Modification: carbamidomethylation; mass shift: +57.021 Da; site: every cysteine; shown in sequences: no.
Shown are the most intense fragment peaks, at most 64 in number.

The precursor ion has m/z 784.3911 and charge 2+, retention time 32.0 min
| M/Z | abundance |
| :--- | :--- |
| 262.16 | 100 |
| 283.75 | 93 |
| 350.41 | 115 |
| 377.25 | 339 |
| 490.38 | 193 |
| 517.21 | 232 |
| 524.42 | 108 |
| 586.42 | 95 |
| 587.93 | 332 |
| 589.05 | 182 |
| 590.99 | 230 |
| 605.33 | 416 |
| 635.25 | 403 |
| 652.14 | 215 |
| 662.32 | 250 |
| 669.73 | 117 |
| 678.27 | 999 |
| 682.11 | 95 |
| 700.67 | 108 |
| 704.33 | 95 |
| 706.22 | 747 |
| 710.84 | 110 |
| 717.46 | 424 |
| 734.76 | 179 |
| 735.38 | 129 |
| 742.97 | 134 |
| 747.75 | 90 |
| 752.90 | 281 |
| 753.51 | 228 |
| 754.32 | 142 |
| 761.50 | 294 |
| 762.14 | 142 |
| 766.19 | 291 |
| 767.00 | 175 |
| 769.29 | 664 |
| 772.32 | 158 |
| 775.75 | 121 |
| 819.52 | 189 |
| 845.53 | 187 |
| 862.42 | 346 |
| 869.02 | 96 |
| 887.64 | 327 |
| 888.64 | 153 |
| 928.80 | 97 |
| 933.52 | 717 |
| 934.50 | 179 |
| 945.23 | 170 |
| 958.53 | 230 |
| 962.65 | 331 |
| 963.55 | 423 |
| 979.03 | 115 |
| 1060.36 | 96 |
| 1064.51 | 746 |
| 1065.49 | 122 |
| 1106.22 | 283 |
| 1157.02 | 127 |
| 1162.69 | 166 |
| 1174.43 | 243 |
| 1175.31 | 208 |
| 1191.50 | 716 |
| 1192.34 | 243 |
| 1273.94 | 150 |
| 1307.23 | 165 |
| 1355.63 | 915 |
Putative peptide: VIYQMNITDIDDK
Estimated probability: 99%
Modified residues: none | Monoisotopic mass: 1566.7600 Da | Error: +4.9 ppm | Bond coverage: 9 of 12 | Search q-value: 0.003 | Taxon: Trypanosoma brucei | Precursor neutral mass: 1566.768 Da | Residues whose order the peaks leave open: V1-I2, Y3-Q4, D12-K13
Assigned peaks: 262.16: y(2), 377.25: y(3), 490.38: y(4), 605.33: y(5), 706.22: y(6), 819.52: y(7), 933.52: y(8), 1064.51: y(9), 1355.63: y(11), 678.27: y(11)^2, 635.25: b(5), 862.42: b(7), 963.55: b(8), 1191.50: b(10), 845.53: b(7)-NH3, 934.50: y(8)+i, 1065.49: y(9)+i, 1192.34: b(10)+i

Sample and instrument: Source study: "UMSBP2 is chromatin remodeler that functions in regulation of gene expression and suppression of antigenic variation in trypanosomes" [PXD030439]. Sample source (organism): Trypanosoma brucei. Sample conditions: material: cell lysate; treatment: affinity pull-down with TbUMSBP2 bait; extract: high-salt eluate, SDS-PAGE gel band, tryptic digest. The protease used was trypsin. Note that the data were acquired on LTQ Orbitrap with CID fragmentation. The fragment scans are low resolution (about ±0.5 m/z).